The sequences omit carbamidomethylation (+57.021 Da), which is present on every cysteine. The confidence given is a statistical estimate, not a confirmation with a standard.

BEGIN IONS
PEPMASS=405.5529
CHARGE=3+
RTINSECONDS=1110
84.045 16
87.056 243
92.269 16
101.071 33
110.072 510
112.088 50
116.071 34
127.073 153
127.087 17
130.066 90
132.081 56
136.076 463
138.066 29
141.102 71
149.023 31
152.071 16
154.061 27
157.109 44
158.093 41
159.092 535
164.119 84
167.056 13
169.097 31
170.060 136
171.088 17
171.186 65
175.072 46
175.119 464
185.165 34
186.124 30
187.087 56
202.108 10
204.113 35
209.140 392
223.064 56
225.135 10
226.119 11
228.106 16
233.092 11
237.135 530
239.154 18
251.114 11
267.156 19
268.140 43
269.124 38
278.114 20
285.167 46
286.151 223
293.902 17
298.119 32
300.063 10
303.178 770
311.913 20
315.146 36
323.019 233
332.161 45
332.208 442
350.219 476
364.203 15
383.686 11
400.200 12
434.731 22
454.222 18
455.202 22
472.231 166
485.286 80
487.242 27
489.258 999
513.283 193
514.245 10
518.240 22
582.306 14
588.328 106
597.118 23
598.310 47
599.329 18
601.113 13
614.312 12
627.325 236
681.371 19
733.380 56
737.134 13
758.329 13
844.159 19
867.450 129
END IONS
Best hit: HVIYNVWQR
ID confidence: 0.99
Precursor mass error: +1.0 ppm
Matched intensity: 77%
Bond coverage: 7 of 8
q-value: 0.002
Taxon: Pseudomonas aeruginosa
Observed mass: 1213.637 Da
Residues the ladder does not order: H1-V2
Fragment matches: 84.045 = immonium Q-NH3, 87.056 = immonium N, 101.071 = immonium Q, 110.072 = immonium H, 112.088 = immonium R-NH3, 136.076 = immonium Y, 157.109 = y1-H2O, 158.093 = y1-NH3, 159.092 = immonium W, 175.119 = y1, 209.140 = a2, 237.135 = b2, 278.114 = int. YN, 285.167 = y2-H2O, 286.151 = y2-NH3, 303.178 = y2, 315.146 = int. WQ, 332.208 = b3-H2O, 350.219 = b3, 400.200 = int. NVW, 472.231 = y3-NH3, 485.286 = a4, 489.258 = y3, 513.283 = b4, 588.328 = y4, 599.329 = a5, 627.325 = b5

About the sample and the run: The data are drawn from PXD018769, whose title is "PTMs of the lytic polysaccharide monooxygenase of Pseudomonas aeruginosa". The sample under study is from Pseudomonas aeruginosa. Sample details: material: purified CbpD protein. The protease used was trypsin. These spectra were measured on Q Exactive.